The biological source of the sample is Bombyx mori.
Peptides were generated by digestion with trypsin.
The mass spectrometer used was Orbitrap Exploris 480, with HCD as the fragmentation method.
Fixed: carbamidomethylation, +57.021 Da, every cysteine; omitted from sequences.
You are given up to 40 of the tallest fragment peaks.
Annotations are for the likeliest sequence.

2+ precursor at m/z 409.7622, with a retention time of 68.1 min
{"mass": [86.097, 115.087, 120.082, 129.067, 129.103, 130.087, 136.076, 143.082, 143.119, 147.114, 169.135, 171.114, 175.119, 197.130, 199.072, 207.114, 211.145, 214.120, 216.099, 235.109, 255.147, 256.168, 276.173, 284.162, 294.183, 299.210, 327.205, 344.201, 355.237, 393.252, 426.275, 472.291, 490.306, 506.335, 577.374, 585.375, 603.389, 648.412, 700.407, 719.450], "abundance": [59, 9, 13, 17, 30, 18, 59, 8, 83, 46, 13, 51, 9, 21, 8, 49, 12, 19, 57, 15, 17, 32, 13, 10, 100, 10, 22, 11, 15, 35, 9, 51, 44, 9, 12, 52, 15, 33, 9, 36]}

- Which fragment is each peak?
  294.183 y2, 143.119 a2, 86.097 immonium L/I, 171.114 b2, 147.114 y1, 719.450 y7, 393.252 y3, 648.412 y6, 256.168 int(AAI), 129.103 y1-H2O, 327.205 int(AAAI), 214.120 int(AAA), 130.087 y1-NH3, 355.237 int(AAIV), 276.173 y2-H2O, 120.082 immonium F, 577.374 y5, 115.087 int(AA-CO), 506.335 y4, 426.275 b5, 143.082 int(AA)

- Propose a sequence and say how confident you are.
  VAAAIVFK
Certainty: secure

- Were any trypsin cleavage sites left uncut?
  Missed cleavages: none.

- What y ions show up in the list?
  y1, y2, y3, y4, y5, y6 and y7.

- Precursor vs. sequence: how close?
  That is an error of +4.5 ppm, since the calculated m/z is 409.7604.